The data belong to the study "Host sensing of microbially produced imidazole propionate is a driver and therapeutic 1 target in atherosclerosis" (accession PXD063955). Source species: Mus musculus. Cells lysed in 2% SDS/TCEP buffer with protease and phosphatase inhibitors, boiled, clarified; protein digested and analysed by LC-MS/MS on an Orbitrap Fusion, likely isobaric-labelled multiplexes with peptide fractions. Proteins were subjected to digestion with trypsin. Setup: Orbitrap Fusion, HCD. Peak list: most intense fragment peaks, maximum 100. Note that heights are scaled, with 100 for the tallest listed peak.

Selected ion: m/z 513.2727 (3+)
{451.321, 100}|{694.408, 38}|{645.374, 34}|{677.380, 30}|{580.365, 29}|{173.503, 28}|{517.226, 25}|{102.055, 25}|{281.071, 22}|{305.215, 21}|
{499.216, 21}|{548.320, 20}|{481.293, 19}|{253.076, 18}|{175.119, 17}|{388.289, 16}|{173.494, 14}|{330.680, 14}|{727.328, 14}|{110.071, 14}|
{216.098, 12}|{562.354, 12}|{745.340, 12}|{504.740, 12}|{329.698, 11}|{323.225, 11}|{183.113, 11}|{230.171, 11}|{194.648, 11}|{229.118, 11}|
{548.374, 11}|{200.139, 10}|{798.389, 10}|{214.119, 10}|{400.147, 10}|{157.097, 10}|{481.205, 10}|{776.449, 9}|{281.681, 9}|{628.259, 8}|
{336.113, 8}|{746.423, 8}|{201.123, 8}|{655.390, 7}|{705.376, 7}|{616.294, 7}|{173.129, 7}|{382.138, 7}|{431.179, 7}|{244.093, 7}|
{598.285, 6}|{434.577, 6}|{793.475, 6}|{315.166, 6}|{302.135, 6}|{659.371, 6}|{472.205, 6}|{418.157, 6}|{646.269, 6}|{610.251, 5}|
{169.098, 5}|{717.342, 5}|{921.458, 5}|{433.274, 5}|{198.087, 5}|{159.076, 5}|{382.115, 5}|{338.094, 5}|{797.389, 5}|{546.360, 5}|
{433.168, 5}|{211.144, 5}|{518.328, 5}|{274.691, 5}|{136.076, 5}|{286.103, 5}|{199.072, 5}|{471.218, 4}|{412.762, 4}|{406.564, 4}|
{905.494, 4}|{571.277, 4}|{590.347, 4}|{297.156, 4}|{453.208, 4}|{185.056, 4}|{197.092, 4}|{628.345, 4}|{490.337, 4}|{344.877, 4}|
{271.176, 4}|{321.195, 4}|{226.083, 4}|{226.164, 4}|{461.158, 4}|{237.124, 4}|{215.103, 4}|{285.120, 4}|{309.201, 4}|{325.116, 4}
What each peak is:
mz,ion
451.321,y1
226.164,y1^2+
580.365,y2
694.408,y3
793.475,y4
157.097,b2
214.119,b3
315.166,b4
517.226,b6
616.294,b7
745.340,b8
562.354,y2-H2O
281.681,y2-H2O^2+
677.380,y3-NH3
776.449,y4-NH3
905.494,y5-NH3
297.156,b4-H2O
499.216,b6-H2O
598.285,b7-H2O
727.328,b8-H2O
717.342,a8
198.087,int. GGT-H2O
216.098,int. GGT
302.135,int. SDV
431.179,int. SDVE
472.205,int. EVNE
102.055,Imm-E
305.215,whole tag
Peptide candidates:
1. VGGTSDVEVNEK(tmtpro)	99%
Modifications: a TMTpro tag on K12; Precursor error: +0.4 ppm; Bond coverage: 9 of 11; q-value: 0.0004; Protein: 60 kDa heat shock protein, mitochondrial (Hspd1, P63038); Protein's organism: Mus musculus; Precursor neutral mass: 1536.796 Da; Residues whose order the peaks leave open: V1-G2, S5-D6